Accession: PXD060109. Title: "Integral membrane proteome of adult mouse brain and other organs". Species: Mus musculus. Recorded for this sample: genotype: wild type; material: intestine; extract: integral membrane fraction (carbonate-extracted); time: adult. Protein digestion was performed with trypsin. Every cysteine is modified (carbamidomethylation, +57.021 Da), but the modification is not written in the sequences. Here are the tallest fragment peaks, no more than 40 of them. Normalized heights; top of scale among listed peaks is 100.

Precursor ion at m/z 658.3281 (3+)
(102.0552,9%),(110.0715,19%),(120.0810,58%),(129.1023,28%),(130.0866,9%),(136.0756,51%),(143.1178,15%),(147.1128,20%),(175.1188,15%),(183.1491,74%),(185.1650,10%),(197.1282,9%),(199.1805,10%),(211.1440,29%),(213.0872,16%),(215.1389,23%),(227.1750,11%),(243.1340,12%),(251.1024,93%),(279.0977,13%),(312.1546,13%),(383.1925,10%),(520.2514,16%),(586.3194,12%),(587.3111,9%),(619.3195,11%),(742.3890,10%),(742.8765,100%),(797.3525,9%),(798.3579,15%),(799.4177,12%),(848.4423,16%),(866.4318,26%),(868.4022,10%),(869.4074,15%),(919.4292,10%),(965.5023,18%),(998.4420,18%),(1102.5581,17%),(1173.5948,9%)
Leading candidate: DYPLPDVAHVTMLSASQ[Deamidated]K (90%)
Chemical formula: C87H137N21O29S; Theoretical neutral mass: 1971.9612 Da; Precursor error: +0.7 ppm; Share of listed intensity explained: 66%; Cleavages seen: 9 of 17; Source protein: Cytochrome c oxidase subunit 4 isoform 1, mitochondrial (Cox4i1, P19783); Order not shown by the fragments: D1-Y2, P5-V7, M12-Q17
Ion assignments: {"147.1128": "y1", "383.1925": "y7^2+", "866.4318": "y8", "965.5023": "y9", "1102.5581": "y10", "1173.5948": "y11", "742.8765": "y14^2+", "799.4177": "y15^2+", "279.0977": "b2", "129.1023": "y1-18", "130.0866": "y1-17", "251.1024": "a2", "183.1491": "int PL-28", "211.1440": "int PL", "213.0872": "int PD", "312.1546": "int PDV", "520.2514": "int PDVAH", "619.3195": "int PDVAHV", "110.0715": "imm(H)", "136.0756": "imm(Y)"}